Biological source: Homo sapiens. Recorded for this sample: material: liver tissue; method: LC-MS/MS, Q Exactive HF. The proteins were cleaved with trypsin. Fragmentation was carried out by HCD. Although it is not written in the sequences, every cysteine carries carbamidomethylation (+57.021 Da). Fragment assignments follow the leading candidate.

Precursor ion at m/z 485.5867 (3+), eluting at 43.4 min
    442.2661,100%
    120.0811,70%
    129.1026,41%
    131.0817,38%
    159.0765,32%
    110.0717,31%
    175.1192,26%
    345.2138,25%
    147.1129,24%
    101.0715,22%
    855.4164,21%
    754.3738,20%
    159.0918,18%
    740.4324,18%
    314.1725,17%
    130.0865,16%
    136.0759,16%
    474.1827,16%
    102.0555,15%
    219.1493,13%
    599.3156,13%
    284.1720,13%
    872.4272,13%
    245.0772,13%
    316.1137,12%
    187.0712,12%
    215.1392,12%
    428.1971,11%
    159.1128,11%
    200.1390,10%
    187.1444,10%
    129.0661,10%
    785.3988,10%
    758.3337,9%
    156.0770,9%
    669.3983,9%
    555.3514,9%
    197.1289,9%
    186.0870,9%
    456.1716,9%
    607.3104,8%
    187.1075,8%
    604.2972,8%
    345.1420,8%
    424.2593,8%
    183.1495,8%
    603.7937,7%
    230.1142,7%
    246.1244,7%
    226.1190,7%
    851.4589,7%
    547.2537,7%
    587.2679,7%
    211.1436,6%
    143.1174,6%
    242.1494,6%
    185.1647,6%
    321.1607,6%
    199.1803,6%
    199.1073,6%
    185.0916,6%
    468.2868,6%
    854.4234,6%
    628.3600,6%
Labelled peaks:
101.0715 → Imm-Q
102.0555 → Imm-E
129.1026 → y1-H2O
130.0865 → y1-NH3
131.0817 → a2
147.1129 → y1
159.0765 → b2
230.1142 → b3
316.1137 → ADE internal
345.1420 → b4
345.2138 → y3
424.2593 → y4-H2O
442.2661 → y4
456.1716 → b5-H2O
474.1827 → b5
555.3514 → y5
587.2679 → b6
669.3983 → y6
740.4324 → y7
851.4589 → y8-NH3
Peptide matches: {"SAADELQANLPPTK": "99%"}
Monoisotopic mass: 1453.7413 Da | Intensity explained: 44% | Source protein: Peroxisomal trans-2-enoyl-CoA reductase (PECR, Q9BY49) | Species: Homo sapiens | Stretches of unproven order: S1-A2, P12-T13